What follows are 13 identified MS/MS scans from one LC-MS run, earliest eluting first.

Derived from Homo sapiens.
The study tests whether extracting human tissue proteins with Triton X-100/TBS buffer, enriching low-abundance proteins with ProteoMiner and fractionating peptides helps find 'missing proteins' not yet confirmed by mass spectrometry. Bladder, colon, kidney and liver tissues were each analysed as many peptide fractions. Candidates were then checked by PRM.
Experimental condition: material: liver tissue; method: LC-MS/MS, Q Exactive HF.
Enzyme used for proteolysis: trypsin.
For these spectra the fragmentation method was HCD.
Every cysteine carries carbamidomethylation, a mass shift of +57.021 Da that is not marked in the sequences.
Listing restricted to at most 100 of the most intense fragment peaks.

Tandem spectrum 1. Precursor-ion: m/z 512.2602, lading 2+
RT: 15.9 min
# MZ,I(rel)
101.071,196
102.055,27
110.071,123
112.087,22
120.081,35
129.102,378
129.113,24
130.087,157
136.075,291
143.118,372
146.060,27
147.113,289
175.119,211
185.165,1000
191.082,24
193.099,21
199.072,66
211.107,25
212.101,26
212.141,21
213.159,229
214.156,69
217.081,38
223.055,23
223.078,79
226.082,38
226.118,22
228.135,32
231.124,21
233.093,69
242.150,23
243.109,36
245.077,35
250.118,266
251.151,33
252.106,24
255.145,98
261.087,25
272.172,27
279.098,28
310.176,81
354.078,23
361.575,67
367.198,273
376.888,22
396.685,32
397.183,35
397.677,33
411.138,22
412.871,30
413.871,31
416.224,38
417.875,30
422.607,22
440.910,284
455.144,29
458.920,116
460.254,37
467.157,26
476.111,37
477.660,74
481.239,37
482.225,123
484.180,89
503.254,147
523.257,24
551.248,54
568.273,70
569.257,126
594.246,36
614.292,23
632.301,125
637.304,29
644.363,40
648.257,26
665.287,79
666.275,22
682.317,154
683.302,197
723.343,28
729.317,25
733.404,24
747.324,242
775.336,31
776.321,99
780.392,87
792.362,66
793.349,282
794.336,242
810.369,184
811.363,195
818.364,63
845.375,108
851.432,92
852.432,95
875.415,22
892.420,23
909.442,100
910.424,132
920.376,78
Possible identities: {"IVQNSN(+0.98)GYK": 0.90, "IVQN(+0.98)SNGYK": 0.05}
Precursor error: +2.5 ppm
Precursor neutral mass: 1022.506 Da
Labelled peaks (first sequence): 101.071 imm. Q; 129.102 y1-H2O; 130.087 y1-NH3; 136.075 imm. Y; 147.113 y1; 185.165 a2; 213.159 b2; 228.135 int(VQ); 243.109 int(QN); 310.176 y2; 367.198 y3; 482.225 y4; 503.254 precursor-H2O++; 551.248 y5-H2O; 569.257 y5; 665.287 y6-H2O; 666.275 y6-NH3; 683.302 y6; 793.349 y7-H2O; 794.336 y7-NH3; 811.363 y7; 892.420 y8-H2O; 910.424 y8

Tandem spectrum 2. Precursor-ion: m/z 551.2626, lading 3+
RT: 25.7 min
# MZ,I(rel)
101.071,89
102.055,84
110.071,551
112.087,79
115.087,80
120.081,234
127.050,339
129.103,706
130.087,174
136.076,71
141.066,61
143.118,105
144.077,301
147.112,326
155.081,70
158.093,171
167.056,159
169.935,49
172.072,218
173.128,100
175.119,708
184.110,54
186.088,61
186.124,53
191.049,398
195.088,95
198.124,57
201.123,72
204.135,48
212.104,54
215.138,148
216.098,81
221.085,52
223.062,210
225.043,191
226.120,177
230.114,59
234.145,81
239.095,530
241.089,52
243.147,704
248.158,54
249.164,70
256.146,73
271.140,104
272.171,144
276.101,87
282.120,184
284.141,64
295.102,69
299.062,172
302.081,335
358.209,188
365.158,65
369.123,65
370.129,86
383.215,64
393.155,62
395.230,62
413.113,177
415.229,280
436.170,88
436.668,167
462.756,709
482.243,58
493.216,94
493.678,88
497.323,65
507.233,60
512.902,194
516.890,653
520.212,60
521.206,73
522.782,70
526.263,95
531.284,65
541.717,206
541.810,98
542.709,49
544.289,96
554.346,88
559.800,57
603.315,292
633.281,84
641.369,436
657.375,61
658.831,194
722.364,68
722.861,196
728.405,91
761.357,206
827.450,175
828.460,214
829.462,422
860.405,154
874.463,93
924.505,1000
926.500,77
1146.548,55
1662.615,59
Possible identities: {"(+43.01)-M(+15.99)QQSGHPWSGPKPR": 0.99}
Precursor error: -1.5 ppm
Precursor neutral mass: 1650.766 Da
Labelled peaks: 101.071 imm. Q; 110.071 imm. H; 112.087 imm. R-NH3; 158.093 y1-NH3; 175.119 y1; 191.049 b1; 249.164 y4++; 272.171 y2; 282.120 int(SGH); 302.081 b2-NH3; 462.756 y8++; 497.323 y4; 522.782 y9-NH3++; 531.284 y9++; 554.346 y5; 559.800 y10++; 603.315 y11++; 641.369 y6; 658.831 y12-NH3++; 722.364 y13-H2O++; 722.861 y13-NH3++; 827.450 y7; 924.505 y8

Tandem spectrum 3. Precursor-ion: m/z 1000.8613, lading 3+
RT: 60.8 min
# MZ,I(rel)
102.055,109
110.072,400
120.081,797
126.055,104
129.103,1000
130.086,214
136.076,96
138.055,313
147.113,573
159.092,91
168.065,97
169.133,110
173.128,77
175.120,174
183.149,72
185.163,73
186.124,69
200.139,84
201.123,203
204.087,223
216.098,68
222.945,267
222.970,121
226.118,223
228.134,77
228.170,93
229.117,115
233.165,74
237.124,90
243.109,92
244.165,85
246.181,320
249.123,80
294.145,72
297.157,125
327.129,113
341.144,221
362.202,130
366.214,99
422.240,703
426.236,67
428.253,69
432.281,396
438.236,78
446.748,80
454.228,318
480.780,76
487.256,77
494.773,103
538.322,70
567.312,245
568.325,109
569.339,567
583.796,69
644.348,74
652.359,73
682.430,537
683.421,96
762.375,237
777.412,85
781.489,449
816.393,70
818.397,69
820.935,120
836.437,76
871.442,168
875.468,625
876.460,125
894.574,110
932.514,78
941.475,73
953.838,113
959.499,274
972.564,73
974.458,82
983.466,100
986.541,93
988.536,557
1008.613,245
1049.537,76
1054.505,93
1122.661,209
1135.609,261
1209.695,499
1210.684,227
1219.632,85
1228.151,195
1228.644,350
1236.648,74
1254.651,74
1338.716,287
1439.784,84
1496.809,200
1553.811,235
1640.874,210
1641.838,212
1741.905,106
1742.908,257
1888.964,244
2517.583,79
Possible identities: {"(+43.01)-M(+15.99)IGGKPQDIIFTSGGTESNNLVIHSVVK": 0.90}
Precursor error: +7.8 ppm
Precursor neutral mass: 2999.562 Da
Labelled peaks: 102.055 imm. E; 110.072 imm. H; 120.081 imm. F; 129.103 y1-H2O; 130.086 y1-NH3; 147.113 y1; 173.128 y3++; 216.098 int(GGT); 228.134 int(IGG); 228.170 y2-H2O; 246.181 y2; 297.157 b3-CH4SO; 341.144 int(PQD); 432.281 y4; 454.228 int(PQDI); 567.312 int(PQDII); 569.339 y5; 682.430 y6; 777.412 y15++; 781.489 y7; 820.935 y16++; 871.442 y17++; 894.574 y8; 1008.613 y9; 1122.661 y10; 1209.695 y11; 1219.632 y23-NH3++; 1228.151 y23++; 1228.644 y23++ 13C; 1338.716 y12; 1439.784 y13; 1496.809 y14; 1553.811 y15; 1640.874 y16; 1741.905 y17; 1888.964 y18

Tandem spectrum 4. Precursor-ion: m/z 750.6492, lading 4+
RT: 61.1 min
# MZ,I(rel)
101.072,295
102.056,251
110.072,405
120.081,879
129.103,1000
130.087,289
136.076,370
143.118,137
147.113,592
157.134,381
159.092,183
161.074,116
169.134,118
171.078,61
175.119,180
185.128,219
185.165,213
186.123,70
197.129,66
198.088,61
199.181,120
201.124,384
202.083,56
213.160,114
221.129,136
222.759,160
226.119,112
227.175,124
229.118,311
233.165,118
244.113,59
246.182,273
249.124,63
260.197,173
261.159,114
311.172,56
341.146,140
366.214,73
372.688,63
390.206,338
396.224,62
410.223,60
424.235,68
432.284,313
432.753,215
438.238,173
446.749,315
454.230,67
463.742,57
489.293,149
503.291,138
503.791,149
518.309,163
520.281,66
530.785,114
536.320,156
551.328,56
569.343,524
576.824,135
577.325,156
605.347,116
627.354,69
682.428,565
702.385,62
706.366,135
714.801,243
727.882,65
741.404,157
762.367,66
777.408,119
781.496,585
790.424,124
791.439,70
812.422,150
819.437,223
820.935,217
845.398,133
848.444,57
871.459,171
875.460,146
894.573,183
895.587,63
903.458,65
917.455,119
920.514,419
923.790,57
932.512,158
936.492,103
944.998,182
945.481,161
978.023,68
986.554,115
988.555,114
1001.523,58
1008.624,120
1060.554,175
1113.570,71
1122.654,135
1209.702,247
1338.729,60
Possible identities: {"(+42.01)-M(+15.99)IGGKPQDIIFTSGGTESNNLVIHSVVK": 0.90}
Precursor error: +8.1 ppm
Precursor neutral mass: 2998.568 Da
Labelled peaks: 101.072 imm. Q; 102.056 imm. E; 110.072 imm. H; 120.081 imm. F; 129.103 y1-H2O; 130.087 y1-NH3; 147.113 y1; 202.083 int(SGG); 246.182 y2; 341.146 int(PQD); 432.284 y4; 454.230 int(PQDI); 551.328 y5-H2O; 569.343 y5; 605.347 y11++; 682.428 y6; 777.408 y15++; 781.496 y7; 812.422 y16-NH3++; 820.935 y16++; 871.459 y17++; 894.573 y8; 936.492 y18-NH3++; 944.998 y18++; 1001.523 y19++; 1008.624 y9; 1122.654 y10; 1209.702 y11; 1338.729 y12

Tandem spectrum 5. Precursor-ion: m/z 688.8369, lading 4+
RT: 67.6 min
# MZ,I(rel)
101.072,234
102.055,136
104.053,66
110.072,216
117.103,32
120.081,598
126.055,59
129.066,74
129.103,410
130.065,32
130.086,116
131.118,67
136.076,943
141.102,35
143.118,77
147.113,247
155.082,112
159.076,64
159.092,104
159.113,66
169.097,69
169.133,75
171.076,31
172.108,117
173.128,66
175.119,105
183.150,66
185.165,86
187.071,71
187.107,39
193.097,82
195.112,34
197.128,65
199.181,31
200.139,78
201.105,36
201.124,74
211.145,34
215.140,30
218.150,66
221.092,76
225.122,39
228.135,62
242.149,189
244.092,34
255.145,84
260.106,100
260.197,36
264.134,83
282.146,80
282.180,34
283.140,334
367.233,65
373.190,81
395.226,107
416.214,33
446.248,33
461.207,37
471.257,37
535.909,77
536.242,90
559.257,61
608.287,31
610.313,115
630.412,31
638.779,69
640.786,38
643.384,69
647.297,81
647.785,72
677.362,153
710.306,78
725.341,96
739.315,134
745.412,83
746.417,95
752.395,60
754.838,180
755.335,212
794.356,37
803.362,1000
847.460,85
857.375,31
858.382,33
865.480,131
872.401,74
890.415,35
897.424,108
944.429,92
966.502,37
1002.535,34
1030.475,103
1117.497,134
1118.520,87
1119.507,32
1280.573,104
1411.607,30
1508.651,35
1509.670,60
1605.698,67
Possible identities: {"LQTQPPSLPGQPPMYSGTFDCFRK": 0.99}
Precursor error: +1.3 ppm
Precursor neutral mass: 2751.318 Da
Labelled peaks: 101.072 imm. Q; 104.053 imm. M; 120.081 imm. F; 129.103 y1-H2O; 130.086 y1-NH3; 136.076 imm. Y; 147.113 y1; 155.082 int(PG); 159.076 int(GT); 173.128 int(SL-CO); 183.150 int(LP-CO); 195.112 int(PP); 201.124 int(SL); 211.145 int(LP); 225.122 b2-NH3; 242.149 b2; 264.134 int(PPS-H2O); 282.146 int(PPS); 283.140 int(PGQ); 395.226 int(PPSL); 471.257 b4; 535.909 y13+++; 536.242 y13+++ 13C; 559.257 y9++; 608.287 int(PGQPPM); 610.313 y4; 640.786 y10++; 725.341 y5; 752.395 b7; 754.838 y12++; 755.335 y12++ 13C; 794.356 y13-H2O++; 803.362 y13++; 847.460 b8-H2O; 858.382 y14-H2O++; 865.480 b8; 872.401 y6; 944.429 y16++; 1002.535 b10-NH3; 1030.475 y8; 1117.497 y9; 1280.573 y10; 1411.607 y11; 1508.651 y12; 1605.698 y13

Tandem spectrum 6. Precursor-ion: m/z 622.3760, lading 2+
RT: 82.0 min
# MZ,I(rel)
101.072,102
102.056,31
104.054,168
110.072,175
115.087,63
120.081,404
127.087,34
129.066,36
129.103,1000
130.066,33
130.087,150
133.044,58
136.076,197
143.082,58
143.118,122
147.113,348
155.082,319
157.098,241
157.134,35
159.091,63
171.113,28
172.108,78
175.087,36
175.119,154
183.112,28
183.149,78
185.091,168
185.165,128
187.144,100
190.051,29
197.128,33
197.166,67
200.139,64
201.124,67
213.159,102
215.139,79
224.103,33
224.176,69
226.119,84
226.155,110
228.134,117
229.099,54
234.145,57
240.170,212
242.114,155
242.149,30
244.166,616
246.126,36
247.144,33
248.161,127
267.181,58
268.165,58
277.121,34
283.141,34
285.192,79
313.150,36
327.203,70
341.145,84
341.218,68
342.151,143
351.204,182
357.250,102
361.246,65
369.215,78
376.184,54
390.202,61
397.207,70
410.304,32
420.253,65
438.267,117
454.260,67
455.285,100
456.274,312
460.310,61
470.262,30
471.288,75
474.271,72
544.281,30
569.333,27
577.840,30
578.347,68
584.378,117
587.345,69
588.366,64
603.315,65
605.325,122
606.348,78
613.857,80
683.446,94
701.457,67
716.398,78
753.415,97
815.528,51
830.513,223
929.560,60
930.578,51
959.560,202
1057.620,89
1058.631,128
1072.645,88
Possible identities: {"(+43.01)-KIEFVLNLPK": 0.99}
Precursor error: +3.1 ppm
Precursor neutral mass: 1242.737 Da
Labelled peaks: 102.056 imm. E; 120.081 imm. F; 129.103 y1-H2O; 130.087 y1-NH3; 147.113 y1; 172.108 b1; 226.155 y2-H2O; 244.166 y2; 267.181 b2-H2O; 268.165 b2-NH3; 285.192 b2; 327.203 int(VLN); 341.218 int(LNL); 357.250 y3; 390.202 int(IEF); 397.207 b3-NH3; 471.288 y4; 474.271 int(FVLN); 544.281 b4-NH3; 584.378 y5; 613.857 precursor-NH3++; 683.446 y6; 830.513 y7; 959.560 y8; 1072.645 y9

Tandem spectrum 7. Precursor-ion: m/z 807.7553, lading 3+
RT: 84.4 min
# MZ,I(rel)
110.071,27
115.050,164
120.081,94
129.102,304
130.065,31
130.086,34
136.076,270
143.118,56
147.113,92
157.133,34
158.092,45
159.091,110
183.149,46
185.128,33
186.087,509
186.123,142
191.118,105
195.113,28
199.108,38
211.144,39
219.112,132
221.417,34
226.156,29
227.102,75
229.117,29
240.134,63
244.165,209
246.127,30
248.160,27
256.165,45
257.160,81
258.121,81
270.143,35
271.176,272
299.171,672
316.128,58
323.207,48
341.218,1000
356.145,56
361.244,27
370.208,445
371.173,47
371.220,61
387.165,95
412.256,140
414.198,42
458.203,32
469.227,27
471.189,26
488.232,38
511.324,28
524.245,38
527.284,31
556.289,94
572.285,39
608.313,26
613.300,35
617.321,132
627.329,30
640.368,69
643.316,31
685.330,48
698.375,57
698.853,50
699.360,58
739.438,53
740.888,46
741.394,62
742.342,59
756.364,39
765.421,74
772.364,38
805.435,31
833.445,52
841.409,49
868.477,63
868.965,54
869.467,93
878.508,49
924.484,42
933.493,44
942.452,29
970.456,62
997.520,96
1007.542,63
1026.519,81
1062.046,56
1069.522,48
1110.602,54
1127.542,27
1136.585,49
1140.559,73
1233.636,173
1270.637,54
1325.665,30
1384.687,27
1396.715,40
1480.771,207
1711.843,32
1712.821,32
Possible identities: {"(+43.01)-AAIAWEAGKPLCIEEVEVAPPK": 0.99}
Precursor error: +1.3 ppm
Precursor neutral mass: 2420.244 Da
Labelled peaks: 115.050 b1; 129.102 y1-H2O; 130.086 y1-NH3; 147.113 y1; 157.133 int(AI-CO); 158.092 a2; 159.091 imm. W; 183.149 int(PL-CO); 185.128 int(AI); 186.087 b2; 186.123 int(GK); 195.113 int(PP); 211.144 int(PL); 226.156 y2-H2O; 229.117 int(EV); 244.165 y2; 256.165 y5++; 257.160 int(AGK); 271.176 a3; 299.171 b3; 316.128 int(WE); 323.207 y3-H2O; 341.218 y3; 370.208 b4; 371.173 int(PLC); 387.165 int(AWE); 412.256 y4; 458.203 int(AWEA); 511.324 y5; 556.289 b5; 613.300 int(PLCIE); 640.368 y6; 685.330 b6; 739.438 y7; 740.888 y13++; 741.394 y13++ 13C; 742.342 int(PLCIEE); 756.364 b7; 833.445 y15++; 868.477 y8; 868.965 y16++; 869.467 y16++ 13C; 924.484 y17-H2O++; 933.493 y17++; 997.520 y9; 1026.519 y18++; 1062.046 y19++; 1110.602 y10; 1270.637 y11; 1480.771 y13

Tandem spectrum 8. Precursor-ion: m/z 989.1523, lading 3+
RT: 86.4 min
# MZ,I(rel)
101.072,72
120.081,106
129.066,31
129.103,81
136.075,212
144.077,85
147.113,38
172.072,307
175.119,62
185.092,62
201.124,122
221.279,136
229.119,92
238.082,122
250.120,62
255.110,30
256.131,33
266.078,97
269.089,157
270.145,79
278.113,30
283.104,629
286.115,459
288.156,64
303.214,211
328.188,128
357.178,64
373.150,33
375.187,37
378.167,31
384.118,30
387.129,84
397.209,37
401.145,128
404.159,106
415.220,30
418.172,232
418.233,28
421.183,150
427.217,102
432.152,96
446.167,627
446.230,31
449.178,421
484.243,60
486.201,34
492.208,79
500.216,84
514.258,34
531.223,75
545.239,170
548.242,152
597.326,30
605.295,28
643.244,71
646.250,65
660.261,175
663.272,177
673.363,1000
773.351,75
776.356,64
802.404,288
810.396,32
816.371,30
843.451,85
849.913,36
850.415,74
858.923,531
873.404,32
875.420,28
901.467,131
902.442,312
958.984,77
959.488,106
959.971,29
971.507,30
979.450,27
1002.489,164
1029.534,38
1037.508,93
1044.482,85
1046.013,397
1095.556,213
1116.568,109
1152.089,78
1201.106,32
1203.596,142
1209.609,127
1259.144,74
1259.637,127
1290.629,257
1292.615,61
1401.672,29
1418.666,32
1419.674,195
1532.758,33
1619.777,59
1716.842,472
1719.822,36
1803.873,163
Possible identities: {"(+43.01)-QNYVDLVSSLSPSLESSSQVEPGTDRK": 0.99}
Precursor error: +1.3 ppm
Precursor neutral mass: 2964.435 Da
Labelled peaks: 101.072 imm. Q; 129.103 y1-H2O; 136.075 imm. Y; 144.077 a1; 147.113 y1; 172.072 b1; 185.092 int(SP); 201.124 int(SL); 229.119 int(DL); 250.120 int(NY-CO); 256.131 int(PGT); 269.089 b2-NH3; 270.145 int(SSL-H2O); 278.113 int(NY); 286.115 b2; 288.156 int(SSL); 303.214 y2; 328.188 int(VDL); 357.178 int(QVE); 375.187 int(SSLS); 378.167 int(YVD); 415.220 int(DLVS); 421.183 a3; 427.217 int(PSLE); 432.152 b3-NH3; 449.178 b3; 492.208 int(NYVD); 531.223 b4-NH3; 548.242 b4; 646.250 b5-NH3; 663.272 b5; 673.363 y6; 776.356 b6; 802.404 y7; 810.396 y15++; 849.913 y16-H2O++; 850.415 y16-NH3++; 858.923 y16++; 875.420 b7; 901.467 y8; 902.442 y17++; 958.984 y18++; 959.488 y18++ 13C; 1002.489 y19++; 1029.534 y9; 1037.508 y20-NH3++; 1046.013 y20++; 1095.556 y21++; 1116.568 y10; 1152.089 y22++; 1203.596 y11; 1209.609 y23++; 1259.144 y24++; 1259.637 y24++ 13C; 1290.629 y12; 1401.672 y13-H2O; 1419.674 y13; 1532.758 y14; 1619.777 y15; 1716.842 y16; 1803.873 y17

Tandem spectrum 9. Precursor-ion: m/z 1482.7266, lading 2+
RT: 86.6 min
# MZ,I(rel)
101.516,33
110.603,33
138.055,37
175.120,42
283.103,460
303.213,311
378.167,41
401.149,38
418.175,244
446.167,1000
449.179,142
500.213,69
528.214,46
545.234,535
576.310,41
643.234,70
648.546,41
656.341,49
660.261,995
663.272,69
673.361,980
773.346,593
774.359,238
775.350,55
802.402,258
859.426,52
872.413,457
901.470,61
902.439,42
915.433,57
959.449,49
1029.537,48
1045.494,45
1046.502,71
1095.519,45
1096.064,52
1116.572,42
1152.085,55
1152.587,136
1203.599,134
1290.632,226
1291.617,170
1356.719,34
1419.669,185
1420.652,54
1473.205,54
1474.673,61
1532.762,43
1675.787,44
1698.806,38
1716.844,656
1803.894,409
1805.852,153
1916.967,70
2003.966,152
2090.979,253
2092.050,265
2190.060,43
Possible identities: {"(+42.01)-QNYVDLVSSLSPSLESSSQVEPGTDRK": 0.99}
Precursor error: +0.9 ppm
Precursor neutral mass: 2963.439 Da
Labelled peaks: 303.213 y2; 378.167 int(YVD); 576.310 y5; 656.341 y6-NH3; 673.361 y6; 775.350 b6; 802.402 y7; 901.470 y8; 902.439 y17++; 1029.537 y9; 1116.572 y10; 1152.085 y22++; 1152.587 y22++ 13C; 1203.599 y11; 1290.632 y12; 1419.669 y13; 1532.762 y14; 1698.806 y16-H2O; 1716.844 y16; 1803.894 y17; 1916.967 y18; 2003.966 y19; 2090.979 y20; 2190.060 y21

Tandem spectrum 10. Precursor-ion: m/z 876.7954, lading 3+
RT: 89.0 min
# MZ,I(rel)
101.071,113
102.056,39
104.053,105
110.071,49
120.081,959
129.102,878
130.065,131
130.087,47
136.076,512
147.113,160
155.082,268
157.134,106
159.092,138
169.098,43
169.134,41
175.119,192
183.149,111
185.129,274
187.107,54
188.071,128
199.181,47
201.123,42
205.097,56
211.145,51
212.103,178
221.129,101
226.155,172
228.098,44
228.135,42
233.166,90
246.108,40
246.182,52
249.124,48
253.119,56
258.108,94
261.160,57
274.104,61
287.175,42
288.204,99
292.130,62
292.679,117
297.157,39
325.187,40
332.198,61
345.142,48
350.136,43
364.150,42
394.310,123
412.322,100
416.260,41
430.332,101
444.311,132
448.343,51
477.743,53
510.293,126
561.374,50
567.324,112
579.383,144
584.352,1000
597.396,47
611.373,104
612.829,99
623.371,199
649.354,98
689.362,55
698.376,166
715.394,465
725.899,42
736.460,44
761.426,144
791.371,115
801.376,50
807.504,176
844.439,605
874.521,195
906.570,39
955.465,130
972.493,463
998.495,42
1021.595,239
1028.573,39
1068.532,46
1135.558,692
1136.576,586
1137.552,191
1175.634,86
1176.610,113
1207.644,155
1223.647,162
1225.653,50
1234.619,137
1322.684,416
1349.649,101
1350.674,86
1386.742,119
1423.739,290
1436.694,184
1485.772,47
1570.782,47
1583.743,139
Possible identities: {"(+43.01)-KPKPNPNLLFSDVYQEMPAQLR": 0.99}
Precursor error: +4.3 ppm
Precursor neutral mass: 2627.364 Da
Labelled peaks: 101.071 imm. Q; 102.056 imm. E; 104.053 imm. M; 120.081 imm. F; 136.076 imm. Y; 169.098 int(PA); 175.119 y1; 212.103 int(PN); 226.155 int(PK); 228.135 int(NL); 233.166 int(LF-CO); 258.108 int(QE); 261.160 int(LF); 288.204 y2; 292.130 int(YQ); 292.679 y5++; 297.157 int(PAQ); 325.187 int(PNL); 350.136 int(FSD); 416.260 y3; 477.743 y8-H2O++; 567.324 y5-NH3; 584.352 y5; 689.362 b12-NH3++; 698.376 y6-NH3; 715.394 y6; 844.439 y7; 955.465 y8-NH3; 972.493 y8; 1028.573 b9-NH3; 1135.558 y9; 1234.619 y10; 1349.649 y11; 1436.694 y12; 1583.743 y13

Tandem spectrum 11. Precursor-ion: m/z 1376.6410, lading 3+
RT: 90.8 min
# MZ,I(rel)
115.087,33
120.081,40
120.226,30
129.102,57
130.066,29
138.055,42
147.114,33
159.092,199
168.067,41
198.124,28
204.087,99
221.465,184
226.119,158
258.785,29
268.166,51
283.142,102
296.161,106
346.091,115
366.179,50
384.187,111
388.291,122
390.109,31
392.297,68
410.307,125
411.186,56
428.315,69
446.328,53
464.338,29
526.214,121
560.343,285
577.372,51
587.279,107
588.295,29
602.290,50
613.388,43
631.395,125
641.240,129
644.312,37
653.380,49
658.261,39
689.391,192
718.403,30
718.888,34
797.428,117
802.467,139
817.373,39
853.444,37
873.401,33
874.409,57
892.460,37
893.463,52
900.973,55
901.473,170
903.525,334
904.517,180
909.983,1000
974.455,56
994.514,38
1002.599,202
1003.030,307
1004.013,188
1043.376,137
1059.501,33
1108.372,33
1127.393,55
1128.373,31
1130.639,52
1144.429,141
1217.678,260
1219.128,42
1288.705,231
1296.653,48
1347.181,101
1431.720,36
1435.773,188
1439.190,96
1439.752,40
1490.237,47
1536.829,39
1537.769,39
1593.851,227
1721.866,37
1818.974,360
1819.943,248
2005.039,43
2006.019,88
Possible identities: {"(+42.01)-QAIDDDCNQTGQMTAGFLDWPQGTFASQVTLEGDKLK": 0.90}
Precursor error: +3.0 ppm
Precursor neutral mass: 4126.901 Da
Labelled peaks: 120.081 imm. F; 129.102 y1-H2O; 147.114 y1; 159.092 imm. W; 198.124 int(PQ-CO); 226.119 int(PQ); 283.142 int(PQG); 346.091 int(DDD); 384.187 int(PQGT); 388.291 y3; 390.109 int(DCN); 560.343 y5; 689.391 y6; 718.403 y13++; 797.428 y15++; 802.467 y7; 900.973 y17-H2O++; 901.473 y17-NH3++; 903.525 y8; 909.983 y17++; 994.514 y18-NH3++; 1002.599 y9; 1003.030 y18++; 1130.639 y10; 1217.678 y11; 1219.128 y22++; 1288.705 y12; 1296.653 y24-NH3++; 1435.773 y13; 1536.829 y14; 1593.851 y15; 1818.974 y17; 2005.039 y18

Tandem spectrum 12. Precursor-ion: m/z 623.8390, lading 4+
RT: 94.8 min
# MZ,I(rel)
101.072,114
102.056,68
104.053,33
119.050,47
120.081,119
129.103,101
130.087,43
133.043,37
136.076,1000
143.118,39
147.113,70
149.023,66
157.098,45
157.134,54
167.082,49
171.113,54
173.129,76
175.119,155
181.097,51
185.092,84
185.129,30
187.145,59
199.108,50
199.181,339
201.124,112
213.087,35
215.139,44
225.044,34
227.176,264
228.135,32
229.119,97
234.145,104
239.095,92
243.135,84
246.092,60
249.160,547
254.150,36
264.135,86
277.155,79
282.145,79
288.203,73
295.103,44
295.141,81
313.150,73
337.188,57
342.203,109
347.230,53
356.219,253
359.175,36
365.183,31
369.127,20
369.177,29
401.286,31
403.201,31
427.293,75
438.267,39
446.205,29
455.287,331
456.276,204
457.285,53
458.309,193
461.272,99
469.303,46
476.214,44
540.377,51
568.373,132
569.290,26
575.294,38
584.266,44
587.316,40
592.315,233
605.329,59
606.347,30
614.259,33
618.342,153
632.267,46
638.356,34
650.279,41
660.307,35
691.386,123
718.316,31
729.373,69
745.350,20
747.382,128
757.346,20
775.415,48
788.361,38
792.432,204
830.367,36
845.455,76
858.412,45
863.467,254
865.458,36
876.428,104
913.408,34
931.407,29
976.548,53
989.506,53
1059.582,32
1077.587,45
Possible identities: {"LLEVIPSQYSSPTTIATVMNLSK": 0.99}
Precursor error: +1.0 ppm
Precursor neutral mass: 2491.327 Da
Labelled peaks: 101.072 imm. Q; 102.056 imm. E; 104.053 imm. M; 129.103 y1-H2O; 130.087 y1-NH3; 136.076 imm. Y; 147.113 y1; 157.098 int(PS-CO); 157.134 int(IA-CO); 167.082 int(PS-H2O); 171.113 int(PT-CO); 173.129 int(TV-CO); 181.097 int(PT-H2O); 185.092 int(PS); 185.129 int(IA); 187.145 int(TI-CO); 199.108 int(PT); 199.181 a2; 201.124 int(TV); 215.139 int(TI); 227.176 b2; 228.135 int(NL); 229.119 int(EV); 234.145 y2; 243.135 int(LE); 246.092 int(MN); 295.141 int(PSQ-H2O); 313.150 int(PSQ); 337.188 y6-H2O++; 342.203 int(LEV); 347.230 y3; 356.219 b3; 359.175 int(MNL); 403.201 int(ATVM); 427.293 a4; 446.205 int(TVMN); 455.287 b4; 461.272 y4; 476.214 int(PSQY); 540.377 a5; 568.373 b5; 592.315 y5; 638.356 y12++; 650.279 int(PSQYSS); 691.386 y6; 792.432 y7; 845.455 y8-H2O; 863.467 y8; 976.548 y9; 1059.582 y10-H2O

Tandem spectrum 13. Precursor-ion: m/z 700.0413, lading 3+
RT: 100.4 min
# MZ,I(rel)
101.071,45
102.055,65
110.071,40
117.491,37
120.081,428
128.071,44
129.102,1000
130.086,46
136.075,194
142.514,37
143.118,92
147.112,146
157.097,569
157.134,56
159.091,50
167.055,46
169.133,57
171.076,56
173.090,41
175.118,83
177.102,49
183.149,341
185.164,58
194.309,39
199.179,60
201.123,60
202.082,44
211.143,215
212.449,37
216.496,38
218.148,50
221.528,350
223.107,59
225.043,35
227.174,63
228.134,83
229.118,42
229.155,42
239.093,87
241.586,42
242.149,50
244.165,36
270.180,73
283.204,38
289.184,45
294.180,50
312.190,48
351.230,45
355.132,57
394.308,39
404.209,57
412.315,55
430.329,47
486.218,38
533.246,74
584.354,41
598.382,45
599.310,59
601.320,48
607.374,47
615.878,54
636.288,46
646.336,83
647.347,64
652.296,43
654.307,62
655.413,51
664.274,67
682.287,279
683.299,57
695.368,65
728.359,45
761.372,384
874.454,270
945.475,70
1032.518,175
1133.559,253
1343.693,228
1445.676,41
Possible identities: {"(+43.01)-ILNNSGLPITSAIDLEDAAK": 0.99}
Precursor error: +3.2 ppm
Precursor neutral mass: 2097.102 Da
Labelled peaks: 102.055 imm. E; 129.102 a1; 130.086 y1-NH3; 147.112 y1; 157.097 b1; 183.149 int(LP-CO); 201.123 y2-NH3; 202.082 int(NS); 211.143 int(LP); 218.148 y2; 228.134 int(LN); 229.118 int(ID); 270.180 b2; 289.184 y3; 294.180 int(PIT-H2O); 312.190 int(PIT); 404.209 y4; 533.246 y5; 646.336 y6; 761.372 y7; 874.454 y8; 945.475 y9; 1032.518 y10; 1133.559 y11; 1343.693 y13